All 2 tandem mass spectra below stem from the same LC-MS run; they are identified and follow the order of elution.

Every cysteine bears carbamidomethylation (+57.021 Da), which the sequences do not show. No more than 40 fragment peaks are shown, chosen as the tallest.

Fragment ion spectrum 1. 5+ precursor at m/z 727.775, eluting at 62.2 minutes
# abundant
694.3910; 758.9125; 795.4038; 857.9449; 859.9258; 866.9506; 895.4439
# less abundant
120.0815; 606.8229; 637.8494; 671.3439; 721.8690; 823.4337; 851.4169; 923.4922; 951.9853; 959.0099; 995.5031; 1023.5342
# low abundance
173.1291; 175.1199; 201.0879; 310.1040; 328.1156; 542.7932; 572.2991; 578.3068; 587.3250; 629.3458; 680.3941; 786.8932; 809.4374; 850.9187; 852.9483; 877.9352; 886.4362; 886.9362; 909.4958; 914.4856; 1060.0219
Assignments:
175.12 y1
542.79 y8^2+
606.82 y9^2+
671.34 y10^2+
721.87 y11^2+
795.40 y12^2+
859.93 y13^2+
895.44 y14^2+
951.99 y15^2+
995.50 y16^2+
1060.02 y17^2+
587.33 b10^2+
637.85 b11^2+
694.39 b12^2+
758.91 b13^2+
823.43 b14^2+
866.95 b15^2+
578.31 b15^3+
923.49 b16^2+
959.01 b17^2+
1023.53 b18^2+
786.89 y12-NH3^2+
850.92 y13-H2O^2+
851.42 y13-NH3^2+
886.44 y14-H2O^2+
886.94 y14-NH3^2+
857.94 b15-H2O^2+
914.49 b16-H2O^2+
201.09 int AE
120.08 imm. F
Best candidate: RFSLSVPRTETIEESLAEFTEQFNQLHNRR
Probability: 90%
Neutral mass: 3633.839 Da

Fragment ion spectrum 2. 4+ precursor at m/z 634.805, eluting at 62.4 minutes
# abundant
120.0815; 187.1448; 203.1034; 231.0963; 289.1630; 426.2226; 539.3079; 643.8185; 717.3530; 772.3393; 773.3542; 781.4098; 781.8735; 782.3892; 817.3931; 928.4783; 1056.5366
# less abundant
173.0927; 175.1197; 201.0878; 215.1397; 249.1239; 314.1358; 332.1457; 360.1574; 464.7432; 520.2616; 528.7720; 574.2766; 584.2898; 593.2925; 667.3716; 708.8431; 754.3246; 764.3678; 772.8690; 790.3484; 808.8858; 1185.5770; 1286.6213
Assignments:
175.12 y1
289.16 y2
426.22 y3
539.31 y4
667.37 y5
781.41 y6
928.48 y7
464.74 y7^2+
1056.54 y8
528.77 y8^2+
1185.58 y9
593.29 y9^2+
1286.62 y10
643.82 y10^2+
717.35 y11^2+
781.87 y12^2+
817.39 y13^2+
231.10 b2
332.15 b3
574.28 b5
790.35 b7
520.26 y8-NH3^2+
584.29 y9-H2O^2+
708.84 y11-NH3^2+
772.87 y12-H2O^2+
773.35 y12-NH3^2+
808.89 y13-NH3^2+
314.14 b3-H2O
772.34 b7-H2O
203.10 a2
173.09 int AE-CO
187.14 int TI-CO
201.09 int AE
215.14 int TI
249.12 int FT
120.08 imm. F
Best candidate: TETIEESLAEFTEQFNQLHNR
Probability: 99%
Neutral mass: 2535.191 Da

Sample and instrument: Species sampled: Homo sapiens. The digestion used trypsin. Fragmentation mode: HCD.